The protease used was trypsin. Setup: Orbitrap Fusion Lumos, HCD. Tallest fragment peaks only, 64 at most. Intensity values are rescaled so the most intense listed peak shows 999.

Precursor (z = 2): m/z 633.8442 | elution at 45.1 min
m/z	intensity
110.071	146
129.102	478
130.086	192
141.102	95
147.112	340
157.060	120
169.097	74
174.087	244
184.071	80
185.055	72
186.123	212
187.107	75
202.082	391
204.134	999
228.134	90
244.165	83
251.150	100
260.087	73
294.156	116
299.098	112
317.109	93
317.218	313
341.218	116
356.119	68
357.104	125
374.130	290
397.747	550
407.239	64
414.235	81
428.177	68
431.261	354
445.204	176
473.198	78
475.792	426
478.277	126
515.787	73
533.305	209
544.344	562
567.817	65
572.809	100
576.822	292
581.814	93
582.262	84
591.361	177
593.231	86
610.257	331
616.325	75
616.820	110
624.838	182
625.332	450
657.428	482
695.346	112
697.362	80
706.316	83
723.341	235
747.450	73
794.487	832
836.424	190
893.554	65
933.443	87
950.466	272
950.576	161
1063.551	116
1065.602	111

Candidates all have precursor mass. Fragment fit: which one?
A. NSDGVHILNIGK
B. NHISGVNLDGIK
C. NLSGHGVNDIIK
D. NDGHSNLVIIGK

A. Series b and y, matched ions: 23 for A, 4 for B, 3 for C and 6 for D.

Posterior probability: 99%
Annotation: 110.071 [immonium H] | 129.102 [y1-H2O] | 130.086 [y1-NH3] | 147.112 [y1] | 174.087 [a2] | 184.071 [b2-H2O] | 185.055 [b2-NH3] | 186.123 [y2-H2O] | 187.107 [y2-NH3] | 202.082 [b2] | 204.134 [y2] | 228.134 [internal LN] | 251.150 [internal HI] | 260.087 [internal SDG] | 294.156 [internal GVH] | 299.098 [b3-H2O] | 317.109 [b3] | 317.218 [y3] | 341.218 [internal ILN] | 356.119 [b4-H2O] | 357.104 [b4-NH3] | 374.130 [b4] | 397.747 [y7(2+)] | 407.239 [internal GVHI] | 414.235 [y4-NH3] | 431.261 [y4] | 445.204 [a5] | 473.198 [b5] | 475.792 [y9(2+)] | 478.277 [internal HILN] | 533.305 [y10(2+)] | 544.344 [y5] | 567.817 [y11-H2O(2+)] | 576.822 [y11(2+)] | 582.262 [a6] | 593.231 [b6-NH3] | 610.257 [b6] | 624.838 [precursor-H2O(2+)] | 625.332 [precursor-NH3(2+)] | 657.428 [y6] | 695.346 [a7] | 706.316 [b7-NH3] | 723.341 [b7] | 794.487 [y7] | 836.424 [b8] | 893.554 [y8] | 933.443 [b9-NH3] | 950.466 [b9] | 950.576 [y9] | 1063.551 [b10] | 1065.602 [y10]